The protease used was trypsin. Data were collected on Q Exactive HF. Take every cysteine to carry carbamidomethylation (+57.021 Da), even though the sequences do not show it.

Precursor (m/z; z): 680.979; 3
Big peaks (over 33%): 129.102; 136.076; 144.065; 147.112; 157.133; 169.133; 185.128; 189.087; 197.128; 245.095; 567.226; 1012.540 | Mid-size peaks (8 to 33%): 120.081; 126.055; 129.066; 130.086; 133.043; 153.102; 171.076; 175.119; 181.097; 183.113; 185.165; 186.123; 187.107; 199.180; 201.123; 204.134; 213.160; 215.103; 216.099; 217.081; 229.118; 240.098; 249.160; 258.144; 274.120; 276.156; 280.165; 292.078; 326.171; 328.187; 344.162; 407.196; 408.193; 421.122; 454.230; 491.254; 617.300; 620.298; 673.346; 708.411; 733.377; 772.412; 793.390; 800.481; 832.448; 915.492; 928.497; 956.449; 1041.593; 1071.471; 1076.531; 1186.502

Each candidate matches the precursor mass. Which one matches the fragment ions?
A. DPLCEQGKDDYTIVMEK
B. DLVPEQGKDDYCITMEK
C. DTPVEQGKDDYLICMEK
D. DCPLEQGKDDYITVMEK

Select C (DTPVEQGKDDYLICMEK).

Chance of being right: 99%
Annotation: 147.112 y1, 276.156 y2, 407.196 y3, 567.226 y4, 793.390 y6, 956.449 y7, 1071.471 y8, 1186.502 y9, 217.081 b2, 129.102 y1-H2O, 130.086 y1-NH3, 258.144 y2-H2O, 189.087 a2, 326.171 internal PVE, 421.122 internal CME, 454.230 internal PVEQ, 133.043 immonium C(cam), 136.076 immonium Y